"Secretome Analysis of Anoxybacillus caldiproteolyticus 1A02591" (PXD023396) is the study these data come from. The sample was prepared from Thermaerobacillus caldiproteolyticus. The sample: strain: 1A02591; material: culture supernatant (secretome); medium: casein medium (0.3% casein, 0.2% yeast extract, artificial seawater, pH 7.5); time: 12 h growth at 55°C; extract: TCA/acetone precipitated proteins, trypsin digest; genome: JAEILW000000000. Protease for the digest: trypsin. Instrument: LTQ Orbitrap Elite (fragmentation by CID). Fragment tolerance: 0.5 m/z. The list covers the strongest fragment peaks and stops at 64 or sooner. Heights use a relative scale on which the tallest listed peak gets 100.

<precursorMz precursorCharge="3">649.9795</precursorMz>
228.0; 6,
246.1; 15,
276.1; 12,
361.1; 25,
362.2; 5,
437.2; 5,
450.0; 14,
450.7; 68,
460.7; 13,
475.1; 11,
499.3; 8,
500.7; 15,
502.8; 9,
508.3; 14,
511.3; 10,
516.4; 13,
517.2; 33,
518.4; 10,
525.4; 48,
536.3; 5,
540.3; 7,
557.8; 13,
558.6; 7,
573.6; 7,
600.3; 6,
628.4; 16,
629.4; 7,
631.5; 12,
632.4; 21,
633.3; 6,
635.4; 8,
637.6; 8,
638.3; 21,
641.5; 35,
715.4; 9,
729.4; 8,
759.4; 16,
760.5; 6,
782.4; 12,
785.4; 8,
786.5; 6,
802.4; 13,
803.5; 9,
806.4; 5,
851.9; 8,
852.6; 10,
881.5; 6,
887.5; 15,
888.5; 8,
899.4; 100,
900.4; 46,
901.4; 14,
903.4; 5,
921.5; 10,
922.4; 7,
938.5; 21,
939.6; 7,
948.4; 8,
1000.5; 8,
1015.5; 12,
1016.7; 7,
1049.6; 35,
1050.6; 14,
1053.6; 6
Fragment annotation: 437.2 = y3; 600.3 = y4; 715.4 = y5; 802.4 = y6; 899.4 = y7; 450.7 = y7++; 1000.5 = y8; 500.7 = y8++; 228.0 = b2; 948.4 = b7; 475.1 = b7++; 1049.6 = b8; 525.4 = b8++; 887.5 = b14++; 881.5 = y7-H2O; 511.3 = b4-H2O; 516.4 = b8-H2O++; 900.4 = y7 M+1; 1050.6 = b8 M+1
Hits:
#1 VKWDQQYTPSDYVYR 99%
Modifications: none
Elemental formula: C90H126N22O27
Theoretical neutral mass: 1946.9163 Da
Intensity explained: 46%
Backbone bonds with an ion: 8 of 14
Neutral mass: 1946.917 Da
Order not shown by the fragments: V1-K2, W3-Y7, V13-Y14